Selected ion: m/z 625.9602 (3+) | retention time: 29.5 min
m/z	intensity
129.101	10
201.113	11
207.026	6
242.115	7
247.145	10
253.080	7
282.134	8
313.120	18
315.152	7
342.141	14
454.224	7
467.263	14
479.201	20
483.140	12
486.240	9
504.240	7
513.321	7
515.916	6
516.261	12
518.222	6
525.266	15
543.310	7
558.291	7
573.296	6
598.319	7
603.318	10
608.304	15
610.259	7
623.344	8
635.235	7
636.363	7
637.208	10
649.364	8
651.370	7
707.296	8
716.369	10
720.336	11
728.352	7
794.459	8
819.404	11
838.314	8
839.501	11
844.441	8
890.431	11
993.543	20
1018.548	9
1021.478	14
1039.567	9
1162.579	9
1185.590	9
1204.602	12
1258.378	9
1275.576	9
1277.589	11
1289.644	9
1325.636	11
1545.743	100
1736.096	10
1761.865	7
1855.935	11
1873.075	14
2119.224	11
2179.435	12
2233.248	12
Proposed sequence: GDSAPLNEAMAVLQHHDA (90%)
Modifications: none
Precursor error: +0.4 ppm
Intensity explained: 32%
Backbone bonds with an ion: 7 of 17
Precursor neutral mass: 1874.859 Da
Residues whose order the peaks leave open: G1-A4, P5-A9, L13-Q14, H16-A18
Peaks accounted for:
b4-H2O 313.120
y3 342.141
internal PLNE 454.224
y4 479.201
internal LQHH 516.261
internal PLNEA 525.266
y6 720.336
y7 819.404
y8 890.431
y9 1021.478
y14 1545.743

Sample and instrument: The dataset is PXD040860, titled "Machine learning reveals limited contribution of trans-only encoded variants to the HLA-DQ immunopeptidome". The sample under study is from Homo sapiens. Conditions of this sample: run type: fraction series; strain: IHW09013; material: HLA-homozygous B lymphoblastoid cells; medium: RPMI with 15% fetal bovine serum and sodium pyruvate; extract: HLA-DQ-bound peptides (SPVL3 antibody affinity eluate); fraction: RP-HPLC fraction 26. Data were acquired on peptides that had not been treated with a protease. The data come from TripleTOF 5600.